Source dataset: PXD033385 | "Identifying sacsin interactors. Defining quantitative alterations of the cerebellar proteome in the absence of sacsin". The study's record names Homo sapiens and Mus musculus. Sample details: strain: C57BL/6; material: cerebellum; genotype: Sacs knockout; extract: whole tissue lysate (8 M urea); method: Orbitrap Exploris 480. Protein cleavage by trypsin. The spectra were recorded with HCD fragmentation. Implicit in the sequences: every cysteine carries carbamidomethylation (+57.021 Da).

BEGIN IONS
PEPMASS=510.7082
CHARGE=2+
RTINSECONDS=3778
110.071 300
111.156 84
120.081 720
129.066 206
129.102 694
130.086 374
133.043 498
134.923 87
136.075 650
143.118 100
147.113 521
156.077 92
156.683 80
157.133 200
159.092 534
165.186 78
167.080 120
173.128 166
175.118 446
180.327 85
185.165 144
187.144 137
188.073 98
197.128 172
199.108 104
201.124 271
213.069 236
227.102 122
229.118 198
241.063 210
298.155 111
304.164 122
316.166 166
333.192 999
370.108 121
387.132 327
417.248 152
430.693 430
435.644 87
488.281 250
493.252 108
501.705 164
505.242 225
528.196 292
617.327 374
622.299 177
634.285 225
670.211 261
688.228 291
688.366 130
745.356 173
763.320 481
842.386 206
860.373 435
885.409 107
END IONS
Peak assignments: 147.113 is y1 +K, 333.192 is y2 +W, 505.242 is y4 +GD, 634.285 is y5 +E, 763.320 is y6 +E, 860.373 is y7 +P, 430.693 is y7 2+, 387.132 is b3 +CPE, 688.228 is b6 +EGD, 129.102 is y1-H2O, 130.086 is y1-NH3, 316.166 is y2-NH3, 670.211 is b6-H2O, 133.043 is a1, 501.705 is prec-H2O 2+, 199.108 is int. PE-CO, 227.102 is int. PE, 528.196 is int. PEEGD, 159.092 is imm W
Match: CPEEGDWK (confident)
PTMs: only the fixed ones
Molecular formula: C43H61N11O16S
Matched intensity: 51%
Backbone bonds with an ion: 6 of 7
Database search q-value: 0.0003
Observed mass: 1019.402 Da
Peptide ends: one end was not made by the enzyme
Residues whose order the peaks leave open: G5-D6